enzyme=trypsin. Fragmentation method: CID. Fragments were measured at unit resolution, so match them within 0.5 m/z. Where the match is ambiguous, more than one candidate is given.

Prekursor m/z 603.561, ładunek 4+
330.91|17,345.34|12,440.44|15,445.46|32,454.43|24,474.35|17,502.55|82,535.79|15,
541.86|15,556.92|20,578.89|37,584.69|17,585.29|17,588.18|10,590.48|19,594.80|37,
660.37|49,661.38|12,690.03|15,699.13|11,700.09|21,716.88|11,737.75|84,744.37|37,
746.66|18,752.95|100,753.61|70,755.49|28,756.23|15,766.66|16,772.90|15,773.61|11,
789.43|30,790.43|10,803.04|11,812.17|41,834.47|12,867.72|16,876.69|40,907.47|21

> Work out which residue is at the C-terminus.
K = lysine.

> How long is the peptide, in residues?
The peptide is 20 residues long.

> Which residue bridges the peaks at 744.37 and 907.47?
They sit 163.10 apart, and that matches tyrosine (Y) (residue mass 163.06).

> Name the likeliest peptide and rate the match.
  NSLKDGEYPTKYLLEWETPK (99%)

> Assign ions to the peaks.
y12(2+)	752.95
y18(3+)	737.75
y12(3+) or b9(2+)	502.55
y5	660.37
b14(2+)	812.17
b15(2+)	876.69
b7	744.37
y6	789.43
b13(2+)	755.49
b8(2+)	454.43
b8	907.47
y13(3+)	556.92
b13-H2O(2+)	746.66
y4	474.35
y5(2+)	330.91
b15-H2O(2+)	867.72
b12-H2O(2+) or b17(3+)	690.03
y3	345.34
y5 iso1	661.38
y13(2+)	834.47
b14-H2O(2+)	803.04
b12(2+)	699.13
y6 iso1	790.43